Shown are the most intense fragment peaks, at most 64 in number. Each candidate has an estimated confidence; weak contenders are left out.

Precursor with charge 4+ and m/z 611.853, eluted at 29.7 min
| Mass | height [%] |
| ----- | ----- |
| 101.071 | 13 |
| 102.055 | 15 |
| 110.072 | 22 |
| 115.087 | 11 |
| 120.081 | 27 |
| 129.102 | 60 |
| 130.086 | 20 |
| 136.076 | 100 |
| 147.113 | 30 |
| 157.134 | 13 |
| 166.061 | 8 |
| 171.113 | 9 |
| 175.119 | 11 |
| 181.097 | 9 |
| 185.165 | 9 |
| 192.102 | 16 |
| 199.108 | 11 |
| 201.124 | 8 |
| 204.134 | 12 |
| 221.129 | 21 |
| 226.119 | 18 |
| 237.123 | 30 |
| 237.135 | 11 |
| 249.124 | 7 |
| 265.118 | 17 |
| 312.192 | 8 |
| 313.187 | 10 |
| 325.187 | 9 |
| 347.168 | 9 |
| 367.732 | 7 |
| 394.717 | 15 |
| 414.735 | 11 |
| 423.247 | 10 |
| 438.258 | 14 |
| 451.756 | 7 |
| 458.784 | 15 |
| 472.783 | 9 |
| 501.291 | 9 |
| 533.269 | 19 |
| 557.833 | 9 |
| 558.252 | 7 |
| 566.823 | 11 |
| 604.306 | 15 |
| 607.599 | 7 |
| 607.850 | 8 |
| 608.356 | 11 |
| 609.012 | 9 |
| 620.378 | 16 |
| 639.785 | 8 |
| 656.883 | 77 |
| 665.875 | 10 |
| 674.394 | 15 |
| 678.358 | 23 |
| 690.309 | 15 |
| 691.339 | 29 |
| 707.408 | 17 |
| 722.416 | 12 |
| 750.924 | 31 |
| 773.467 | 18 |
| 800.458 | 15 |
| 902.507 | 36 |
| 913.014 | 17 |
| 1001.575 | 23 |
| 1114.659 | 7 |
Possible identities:
  YTKKVPQVSTPTLVEVSRNLGK (confidence 0.99)
Mods: none
Elemental formula: C109H186N30O33
Calculated mass: 2443.3799 Da
Intensity explained: 70%
Bonds covered: 14 of 21
Source protein: Albumin (ALB, P02768)
Residues: 435-456
Protein's organism: Homo sapiens
Neutral mass: 2443.383 Da
Residues whose order the peaks leave open: Y1-T2, K3-V5, P6-Q7, S17-L20
Interpreted peaks: imm. Y at 136.08 | y12 2+ at 656.88 | y1-H2O at 129.10 | y8 at 902.51 | y14 2+ at 750.92 | y1 at 147.11 | a2 at 237.12 | y9 at 1001.58 | y1-NH3 at 130.09 | y7 at 773.47 | internal PQ at 226.12 | b2 at 265.12 | y17 2+ at 913.01 | y13 2+ at 707.41 | b5 at 620.38 | y6 at 674.39 | imm. E at 102.06 | y15 2+ at 800.46 | y12 3+ at 438.26 | imm. Q at 101.07 | y2 at 204.13 | b13 2+ at 722.42 | y11 2+ at 608.36 | b7-NH3 2+ at 414.74 | internal TP at 199.11 | b10 2+ at 566.82 | b7 2+ at 423.25 | b12 2+ at 665.88 | internal LG at 171.11 | y10 2+ at 557.83 | internal VPQ at 325.19 | b8 2+ at 472.78 | y9 2+ at 501.29 | y17 3+ at 609.01 | internal TP-H2O at 181.10 | precursor-NH3 4+ iso1 at 607.85 | internal PTL at 312.19 | y10 at 1114.66 | y8 2+ at 451.76 | precursor-NH3 4+ at 607.60

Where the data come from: The sample is from Homo sapiens. Cleavage enzyme: trypsin. Fragmentation: HCD.